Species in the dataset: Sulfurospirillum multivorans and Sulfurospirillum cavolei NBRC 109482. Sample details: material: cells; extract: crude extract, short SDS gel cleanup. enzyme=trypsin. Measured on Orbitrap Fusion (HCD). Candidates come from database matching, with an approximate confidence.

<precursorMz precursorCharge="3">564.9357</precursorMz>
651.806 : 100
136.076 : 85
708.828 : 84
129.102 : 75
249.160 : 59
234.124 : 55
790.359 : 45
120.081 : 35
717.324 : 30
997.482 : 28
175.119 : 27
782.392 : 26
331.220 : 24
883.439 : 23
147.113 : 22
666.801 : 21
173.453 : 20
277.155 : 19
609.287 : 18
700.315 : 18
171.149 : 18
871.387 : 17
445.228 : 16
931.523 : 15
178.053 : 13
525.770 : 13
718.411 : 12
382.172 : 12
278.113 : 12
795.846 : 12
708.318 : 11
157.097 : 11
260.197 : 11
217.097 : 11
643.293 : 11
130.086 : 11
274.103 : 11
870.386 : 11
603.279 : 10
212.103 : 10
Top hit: IYNPNSDESINDRR (high, 99%)
Theoretical neutral mass: 1691.7863 Da | Bonds covered: 7 of 13 | Organism: Sulfurospirillum multivorans | Neutral mass: 1691.785 Da
Explained peaks: 175.119 -> y1+, 331.220 -> y2+, 445.228 -> y7++, 603.279 -> y10++, 651.806 -> y11++, 708.828 -> y12++, 790.359 -> y13++, 277.155 -> b2+, 643.293 -> y11-NH3++, 700.315 -> y12-NH3++, 249.160 -> a2+, 212.103 -> int(NP), 278.113 -> int(YN), 136.076 -> imm. Y